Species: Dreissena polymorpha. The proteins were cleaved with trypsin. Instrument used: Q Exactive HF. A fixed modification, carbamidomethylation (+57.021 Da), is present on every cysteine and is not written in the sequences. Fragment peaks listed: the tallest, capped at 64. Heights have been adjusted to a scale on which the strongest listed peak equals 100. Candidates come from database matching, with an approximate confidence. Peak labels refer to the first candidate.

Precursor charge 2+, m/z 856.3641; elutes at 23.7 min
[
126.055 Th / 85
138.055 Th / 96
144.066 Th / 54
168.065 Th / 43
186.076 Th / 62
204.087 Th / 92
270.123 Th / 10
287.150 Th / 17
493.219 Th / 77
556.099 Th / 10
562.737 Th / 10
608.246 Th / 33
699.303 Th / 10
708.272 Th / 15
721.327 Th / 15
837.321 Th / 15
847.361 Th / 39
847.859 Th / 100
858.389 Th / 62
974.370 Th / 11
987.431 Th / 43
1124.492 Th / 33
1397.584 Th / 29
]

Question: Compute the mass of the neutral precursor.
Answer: It comes to 1710.714 Da, via (m/z − 1.00728) × 2.

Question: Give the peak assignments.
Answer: 493.22 y(4)+, 608.25 y(5)+ +D, 721.33 y(6)+ +I, 858.39 y(7)+ +H, 987.43 y(8)+ +E, 1124.49 y(9)+ +H, 1397.58 y(12)+ +SGE, 699.30 y(12)++, 708.27 b(6)-NH3+, 837.32 b(7)-NH3+, 974.37 b(8)-NH3+, 287.15 a(2)+, 847.36 p-H2O++, 847.86 p-NH3++

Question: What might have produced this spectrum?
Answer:
1. QWSGEHEHIDCTGR - 99%